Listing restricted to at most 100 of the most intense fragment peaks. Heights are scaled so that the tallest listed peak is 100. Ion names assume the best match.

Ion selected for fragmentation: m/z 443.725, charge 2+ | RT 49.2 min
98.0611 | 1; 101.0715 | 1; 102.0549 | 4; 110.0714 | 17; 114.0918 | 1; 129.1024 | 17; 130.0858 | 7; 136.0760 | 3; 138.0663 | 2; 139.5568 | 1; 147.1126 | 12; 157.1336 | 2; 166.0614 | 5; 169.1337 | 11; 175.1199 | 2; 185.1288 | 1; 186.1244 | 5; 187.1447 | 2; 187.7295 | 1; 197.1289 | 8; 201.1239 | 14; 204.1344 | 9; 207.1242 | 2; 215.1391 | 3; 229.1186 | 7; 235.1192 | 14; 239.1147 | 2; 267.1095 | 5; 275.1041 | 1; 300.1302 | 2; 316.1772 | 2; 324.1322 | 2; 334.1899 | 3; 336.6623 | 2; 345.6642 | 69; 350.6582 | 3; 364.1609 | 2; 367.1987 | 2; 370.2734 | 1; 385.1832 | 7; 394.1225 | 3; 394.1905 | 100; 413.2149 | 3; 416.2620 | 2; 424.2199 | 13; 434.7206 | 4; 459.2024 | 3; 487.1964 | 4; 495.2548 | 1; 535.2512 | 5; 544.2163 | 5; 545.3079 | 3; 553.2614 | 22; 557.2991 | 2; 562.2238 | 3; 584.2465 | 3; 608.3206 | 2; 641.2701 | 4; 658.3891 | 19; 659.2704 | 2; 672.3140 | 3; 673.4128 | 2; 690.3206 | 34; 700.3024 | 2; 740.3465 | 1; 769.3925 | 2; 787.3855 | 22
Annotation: immonium E at 102.0549; immonium H at 110.0714; y1-18 at 129.1024; y1-17 at 130.0858; immonium Y at 136.0760; y1 at 147.1126; a2 at 169.1337; y2-18 at 186.1244; b2 at 197.1289; y2 at 204.1344; internal-PH-28 at 207.1242; internal-PH at 235.1192; internal-HE-28 at 239.1147; internal-HE at 267.1095; b3-18 at 316.1772; internal-HEG at 324.1322; b3 at 334.1899; y6-18^2 at 336.6623; y6^2 at 345.6642; internal-PHE at 364.1609; y3 at 367.1987; y7-18^2 at 385.1832; y7^2 at 394.1905; y4 at 424.2199; parent-18^2 at 434.7206; internal-HEGY at 487.1964; y5-18 at 535.2512; y5 at 553.2614; internal-PHEGY at 584.2465; internal-PHEGYG at 641.2701; y6-18 at 672.3140; y6 at 690.3206
Sequences that fit:
  VPHEGYGK (confidence 99%)
Modifications: none | Molecular formula: C40H59N11O12 | Source protein: Uncharacterized protein (RvY_07384-1, A0A1D1V1Y9) | Location: 32-39 | Organism: Ramazzottius varieornatus | Specificity: one end was not made by the enzyme | Residues the ladder does not order: none

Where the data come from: The study covers Ramazzottius varieornatus and Hypsibius exemplaris. Sample conditions: material: storage cells; treatment: starved 48 h. Proteins were subjected to digestion with trypsin. Precursors were fragmented using HCD; instrument: Orbitrap Exploris 480.